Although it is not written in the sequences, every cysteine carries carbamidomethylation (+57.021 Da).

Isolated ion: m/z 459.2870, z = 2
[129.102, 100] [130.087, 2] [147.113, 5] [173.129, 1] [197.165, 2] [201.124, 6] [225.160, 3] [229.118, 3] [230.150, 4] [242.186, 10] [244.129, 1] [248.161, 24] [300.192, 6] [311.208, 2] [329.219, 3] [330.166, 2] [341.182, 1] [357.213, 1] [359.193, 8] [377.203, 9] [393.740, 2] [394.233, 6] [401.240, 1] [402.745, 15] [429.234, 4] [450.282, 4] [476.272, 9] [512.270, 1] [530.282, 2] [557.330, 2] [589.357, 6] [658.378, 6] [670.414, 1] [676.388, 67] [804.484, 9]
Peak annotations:
147.113  y1+
248.161  y2+
377.203  y3+
476.272  y4+
589.357  y5+
676.388  y6+
804.484  y7+
402.745  y7++
242.186  b2+
329.219  b3+
670.414  b6+
129.102  y1-H2O+
130.087  y1-NH3+
230.150  y2-H2O+
359.193  y3-H2O+
658.378  y6-H2O+
393.740  y7-H2O++
394.233  y7-NH3++
225.160  b2-NH3+
311.208  b3-H2O+
450.282  p-H2O++
173.129  int(SL-CO)
201.124  int(SL)
229.118  int(VE)
300.192  int(SLV)
330.166  int(VET)
429.234  int(SLVE)
Candidate sequences:
1) LKSLVETK, almost certain, 99%
Elemental formula: C41H76N10O13; Theoretical neutral mass: 916.5593 Da; Precursor mass error: +0.1 ppm; Share of listed intensity explained: 96%; Measured neutral mass: 916.559 Da; Order taken from the database: none

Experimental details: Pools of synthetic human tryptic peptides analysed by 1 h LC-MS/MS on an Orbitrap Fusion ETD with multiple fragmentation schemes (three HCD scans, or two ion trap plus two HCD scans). Recorded for this sample: run type: standard. The peptide ions were fragmented by HCD. Source: synthetic peptides.